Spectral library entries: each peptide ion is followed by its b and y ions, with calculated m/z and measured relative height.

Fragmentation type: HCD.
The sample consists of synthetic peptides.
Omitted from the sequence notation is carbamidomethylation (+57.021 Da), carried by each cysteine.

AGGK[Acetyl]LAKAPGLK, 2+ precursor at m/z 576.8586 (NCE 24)
684.440[999] (y7),
414.271[869] (y4),
797.524[869] (y8),
512.829[639] (y10 2+),
739.446[639] (b8),
356.193[599] (b4),
1006.604[569] (b11),
541.340[559] (y11 2+),
485.308[480] (y5),
613.403[480] (y6),
469.277[440] (b5),
540.314[440] (b6),
147.113[410] (y1),
484.319[230] (y9 2+),
668.409[180] (b7),
893.520[160] (b10),
503.806[150] (b11 2+),
447.264[60] (b10 2+),
260.197[40] (y2)

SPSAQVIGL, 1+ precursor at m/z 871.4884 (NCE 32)
570.288[999] (b6),
471.220[899] (b5),
683.372[220] (b7),
343.161[200] (b4),
185.092[130] (b2),
272.124[100] (b3),
740.394[50] (b8),
302.207[40] (y3),
529.334[30] (y5),
189.123[20] (y2),
784.456[10] (y8)

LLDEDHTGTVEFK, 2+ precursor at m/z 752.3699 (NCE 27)
639.286[999] (y11 2+),
294.181[919] (y2),
1210.559[739] (b11),
1277.564[519] (y11),
695.828[430] (y12 2+),
781.409[340] (y7),
147.113[300] (y1),
680.361[270] (y6),
918.468[270] (y8),
581.772[260] (y10 2+),
1033.495[230] (y9),
227.175[220] (b2),
723.331[220] (b6),
824.378[200] (b7),
1357.627[190] (b12),
1081.516[180] (b10),
342.202[170] (b3),
423.224[160] (y3),
1162.537[160] (y10),
982.448[140] (b9),
586.272[130] (b5),
522.292[110] (y4),
459.738[80] (y8 2+),
517.251[60] (y9 2+),
623.340[60] (y5),
605.783[50] (b11 2+),
471.245[40] (b4),
881.400[40] (b8)

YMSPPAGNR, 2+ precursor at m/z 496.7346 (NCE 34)
698.358[999] (y7),
514.273[929] (y5),
611.326[629] (y6),
306.167[609] (y6 2+),
257.640[250] (y5 2+),
295.111[210] (b2),
175.119[200] (y1),
417.220[120] (y4),
829.398[120] (y8),
346.183[50] (y3),
382.143[50] (b3),
479.196[40] (b4)

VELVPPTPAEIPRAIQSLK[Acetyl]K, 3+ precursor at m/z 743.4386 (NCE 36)
894.523[999] (y16 2+),
229.118[969] (b2),
342.202[480] (b3),
746.946[410] (y13 2+),
845.996[250] (y15 2+),
1492.885[240] (y13),
317.218[150] (y2),
1082.668[150] (y9),
797.470[120] (y14 2+),
147.113[80] (y1),
1593.932[60] (y14),
1195.752[50] (y10),
736.424[40] (b7),
1324.795[40] (y11),
1690.985[40] (y15),
517.334[30] (y4),
662.901[30] (y11 2+),
1395.832[30] (y12),
441.271[20] (b4),
698.420[20] (y12 2+),
598.380[10] (y10 2+),
645.393[10] (y5),
1243.693[10] (b12)

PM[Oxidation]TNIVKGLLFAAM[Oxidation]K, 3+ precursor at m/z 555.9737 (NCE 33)
573.270[999] (b5),
583.291[619] (y5),
866.480[619] (y8),
245.095[519] (b2),
672.339[509] (b6),
696.375[480] (y6),
460.186[470] (b4),
294.148[330] (y2),
436.222[320] (y4),
711.413[300] (y13 2+),
147.113[290] (y1),
429.231[270] (b8 2+),
497.791[270] (y9 2+),
994.575[260] (y9),
365.185[250] (y3),
784.931[190] (y14 2+),
346.143[180] (b3),
809.459[120] (y7),
485.773[110] (b9 2+),
1093.644[70] (y10),
651.368[60] (b12 2+),
660.889[60] (y12 2+),
547.326[50] (y10 2+),
615.849[50] (b11 2+),
857.455[50] (b8),
542.315[40] (b10 2+),
686.886[40] (b13 2+),
970.539[40] (b9),
603.868[30] (y11 2+),
760.404[30] (b14 2+),
348.691[20] (y6 2+),
1083.623[10] (b10),
1206.728[10] (y11)

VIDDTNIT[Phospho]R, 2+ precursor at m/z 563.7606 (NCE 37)
175.119[999] (y1),
914.362[949] (y7),
213.160[849] (b2),
684.308[380] (y5),
1027.446[180] (y8),
328.187[140] (b3)

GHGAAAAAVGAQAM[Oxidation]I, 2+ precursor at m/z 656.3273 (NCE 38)
607.295[999] (b8),
279.137[739] (y2),
382.196[709] (b10 2+),
536.258[559] (b7),
706.363[509] (b9),
195.088[500] (b2),
465.220[420] (b6),
763.385[410] (b10),
394.183[350] (b5),
252.109[320] (b3),
353.685[280] (b9 2+),
834.422[280] (b11),
323.146[240] (b4),
350.174[240] (y3),
417.714[240] (b11 2+),
304.151[160] (b8 2+),
517.262[110] (b13 2+),
962.480[80] (b12),
1033.517[60] (b13),
478.233[40] (y4),
481.744[40] (b12 2+),
132.102[20] (y1),
549.270[20] (y5),
606.292[20] (y6),
705.360[20] (y7),
268.632[10] (b7 2+)

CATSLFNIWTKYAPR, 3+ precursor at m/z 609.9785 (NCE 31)
921.494[999] (y7),
798.930[899] (y13 2+),
648.348[779] (y10 2+),
735.415[679] (y6),
232.075[609] (b2),
748.406[490] (y12 2+),
506.272[480] (y4),
333.123[340] (b3),
634.367[330] (y5),
175.119[320] (y1),
1148.621[270] (y9),
272.172[250] (y2),
704.890[250] (y11 2+),
343.209[240] (y3),
574.814[210] (y9 2+),
1034.578[190] (y8),
834.449[170] (y14 2+),
794.350[130] (b7),
1295.690[120] (y10),
461.251[100] (y7 2+),
517.793[100] (y8 2+),
368.211[80] (y6 2+)

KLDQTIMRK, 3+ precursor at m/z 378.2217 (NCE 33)
434.254[999] (y3),
547.338[410] (y4),
648.386[220] (y5),
357.213[130] (b3),
303.214[110] (y2),
147.113[70] (y1),
891.472[70] (y7),
485.272[60] (b4),
776.445[60] (y6),
242.186[40] (b2),
274.173[40] (y4 2+),
446.239[40] (y7 2+),
217.631[30] (y3 2+),
502.781[30] (y8 2+),
586.320[30] (b5),
324.697[20] (y5 2+),
388.726[10] (y6 2+),
493.776[10] (b8 2+)

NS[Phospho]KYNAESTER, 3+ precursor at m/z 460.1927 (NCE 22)
492.241[999] (y4),
621.284[350] (y5),
405.209[180] (y3),
444.168[110] (b7 2+),
379.647[80] (b6 2+),
692.321[80] (y6),
246.624[70] (y4 2+),
304.162[60] (y2),
758.287[60] (b6),
346.664[50] (y6 2+),
632.764[50] (y10 2+),
175.119[40] (y1),
549.265[40] (y9 2+),
687.250[40] (b5),
311.146[30] (y5 2+),
344.129[30] (b5 2+),
203.108[20] (y3 2+),
573.207[20] (b4),
282.049[10] (b2),
403.686[10] (y7 2+),
487.684[10] (b8 2+),
806.364[10] (y7)